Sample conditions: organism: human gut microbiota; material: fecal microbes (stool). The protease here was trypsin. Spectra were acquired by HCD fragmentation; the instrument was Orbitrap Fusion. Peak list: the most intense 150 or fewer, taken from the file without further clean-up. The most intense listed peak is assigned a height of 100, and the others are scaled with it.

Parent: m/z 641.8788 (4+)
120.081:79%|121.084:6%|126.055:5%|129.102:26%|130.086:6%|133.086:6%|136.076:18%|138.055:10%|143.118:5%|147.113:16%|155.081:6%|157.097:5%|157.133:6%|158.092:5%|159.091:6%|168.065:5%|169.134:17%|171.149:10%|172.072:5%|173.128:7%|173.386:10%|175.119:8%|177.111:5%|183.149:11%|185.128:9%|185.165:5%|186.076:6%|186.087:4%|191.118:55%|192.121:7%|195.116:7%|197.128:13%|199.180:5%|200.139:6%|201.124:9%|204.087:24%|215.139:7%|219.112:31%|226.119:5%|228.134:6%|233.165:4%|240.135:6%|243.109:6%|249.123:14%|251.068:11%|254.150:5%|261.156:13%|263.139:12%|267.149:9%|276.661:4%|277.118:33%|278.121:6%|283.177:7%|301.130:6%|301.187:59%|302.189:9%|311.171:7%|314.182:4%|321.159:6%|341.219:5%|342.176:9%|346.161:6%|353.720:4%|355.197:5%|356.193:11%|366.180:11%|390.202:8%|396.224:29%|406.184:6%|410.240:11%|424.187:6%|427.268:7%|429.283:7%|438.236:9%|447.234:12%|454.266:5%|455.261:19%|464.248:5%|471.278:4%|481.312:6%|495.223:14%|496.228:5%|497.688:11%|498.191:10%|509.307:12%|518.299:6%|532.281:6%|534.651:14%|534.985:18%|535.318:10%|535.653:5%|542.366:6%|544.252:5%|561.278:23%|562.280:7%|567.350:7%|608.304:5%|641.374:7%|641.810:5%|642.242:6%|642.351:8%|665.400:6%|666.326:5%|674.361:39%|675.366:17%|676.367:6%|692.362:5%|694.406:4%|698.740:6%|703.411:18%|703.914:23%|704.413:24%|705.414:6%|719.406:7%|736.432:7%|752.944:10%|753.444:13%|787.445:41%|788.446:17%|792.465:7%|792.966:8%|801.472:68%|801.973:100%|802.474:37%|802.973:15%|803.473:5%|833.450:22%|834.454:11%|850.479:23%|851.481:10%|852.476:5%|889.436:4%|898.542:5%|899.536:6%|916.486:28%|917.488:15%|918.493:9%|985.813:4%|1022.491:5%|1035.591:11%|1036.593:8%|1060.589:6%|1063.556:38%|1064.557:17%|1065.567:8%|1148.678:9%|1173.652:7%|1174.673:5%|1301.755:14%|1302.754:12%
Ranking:
1. VGNALPLANIPVGTVIHNIELKPGK, secure
Molecular formula: C117H198N32O32 | Calculated mass: 2563.4850 Da | Bond coverage: 16 of 24 | Neutral mass: 2563.486 Da | Residues the ladder does not order: V1-G2, N3-A4, P6-L7, G13-V15, N18-E20, P23-G24
Marked peaks:
- a(2), 129.10
- y(1)-NH3, 130.09
- y(1), 147.11
- b(2), 157.10
- internal GNA, 243.11
- internal PVG, 254.15
- y(3)-H2O, 283.18
- y(3), 301.19
- y(3) iso1, 302.19
- a(4), 314.18
- b(4), 342.18
- internal PVGT, 355.20
- internal GNAL, 356.19
- internal NALP, 396.22
- a(5), 427.27
- y(4), 429.28
- b(5)-NH3, 438.24
- internal PVGTV, 454.27
- b(5), 455.26
- internal PLANI, 509.31
- y(9)^2+, 518.30
- y(15)^3+, 534.65
- y(15)^3+ iso1, 534.99
- y(15)^3+ iso2, 535.32
- y(15)^3+ iso3, 535.65
- y(5), 542.37
- internal PVGTVI, 567.35
- b(7), 665.40
- y(13)-H2O^2+, 694.41
- y(13)^2+, 703.41
- y(13)^2+ iso1, 703.91
- y(13)^2+ iso2, 704.41
- b(8)-NH3, 719.41
- b(8), 736.43
- y(14)^2+, 752.94
- y(14)^2+ iso1, 753.44
- y(15)-H2O^2+, 792.47
- y(15)-NH3^2+, 792.97
- y(15)^2+, 801.47
- y(15)^2+ iso1, 801.97
- y(15)^2+ iso2, 802.47
- y(15)^2+ iso3, 802.97
- b(9)-NH3, 833.45
- b(9)-NH3 iso1, 834.45
- b(9), 850.48
- b(9) iso1, 851.48
- y(8), 898.54
- y(9), 1035.59
- y(9) iso1, 1036.59
- y(10), 1148.68
Likely co-fragmented peptide: AFFEIINWNK, 2+, precursor 641.34. Ions: b(2) 219.11, y(2) 261.16, b(3) 366.18, y(3) 447.23, b(4) 495.22, y(4) 561.28, b(5) 608.30, y(5) 674.36, y(6) 787.45, y(7) 916.49, y(8) 1063.56